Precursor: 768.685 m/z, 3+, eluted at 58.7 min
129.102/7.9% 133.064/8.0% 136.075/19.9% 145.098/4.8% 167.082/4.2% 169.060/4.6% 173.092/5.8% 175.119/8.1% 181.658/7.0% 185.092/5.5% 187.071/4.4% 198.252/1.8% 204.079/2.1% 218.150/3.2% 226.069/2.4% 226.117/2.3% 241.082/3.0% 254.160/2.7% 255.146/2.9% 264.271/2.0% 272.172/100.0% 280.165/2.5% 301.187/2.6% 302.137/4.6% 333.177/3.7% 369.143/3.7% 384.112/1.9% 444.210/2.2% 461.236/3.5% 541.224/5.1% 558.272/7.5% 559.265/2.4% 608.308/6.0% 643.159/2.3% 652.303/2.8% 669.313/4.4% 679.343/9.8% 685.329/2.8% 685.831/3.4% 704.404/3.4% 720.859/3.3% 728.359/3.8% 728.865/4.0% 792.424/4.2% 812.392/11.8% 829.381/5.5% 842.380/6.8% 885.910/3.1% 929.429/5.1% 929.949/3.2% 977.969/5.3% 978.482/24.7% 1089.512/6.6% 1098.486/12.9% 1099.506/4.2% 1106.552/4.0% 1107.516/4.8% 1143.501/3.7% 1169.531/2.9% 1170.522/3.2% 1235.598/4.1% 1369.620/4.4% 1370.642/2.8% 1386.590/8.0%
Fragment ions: 175.12 = y1 +R, 272.17 = y2 +P, 812.39 = y8, 685.33 = y13^2+, 720.86 = y14^2+ +A, 829.38 = y16^2+ +GC(cam), 885.91 = y17^2+ +I, 929.43 = y18^2+ +S, 977.97 = y19^2+ +P, 187.07 = b2 +EG, 254.16 = y2-18, 255.15 = y2-17, 169.06 = b2-18, 145.10 = TA-28 internal, 167.08 = PS-18 internal, 173.09 = TA internal, 185.09 = PS internal, 301.19 = TAK internal, 461.24 = YPSI internal, 541.22 = PAEGAD internal, 558.27 = PC(cam)TAK internal, 136.08 = Imm-Y, 685.83 = y13^2+ isotope
Best match: EGYPSIGC(cam)APC(cam)TAKPAEGADPR
Reliability: high
Mods: carbamidomethylation on C8 and carbamidomethylation on C11; Molecular formula: C96H150N28O34S2; Intensity explained: 53%; Backbone bonds with an ion: 10 of 21; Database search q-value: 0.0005; Protein match: Adenosine 5'-phosphosulfate reductase (cysH, P9WIK3); Order taken from the database: E1-G2, G7-C8, P10-K14, P15-D20

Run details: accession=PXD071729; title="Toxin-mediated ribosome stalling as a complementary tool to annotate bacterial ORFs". Species: Mycobacterium tuberculosis H37Rv. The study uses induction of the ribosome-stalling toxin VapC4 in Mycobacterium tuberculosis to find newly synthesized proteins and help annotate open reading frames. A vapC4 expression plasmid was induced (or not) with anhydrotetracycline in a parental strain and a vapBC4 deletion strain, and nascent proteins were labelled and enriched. The proteins underwent trypsin digestion. Source instrument: Orbitrap Eclipse.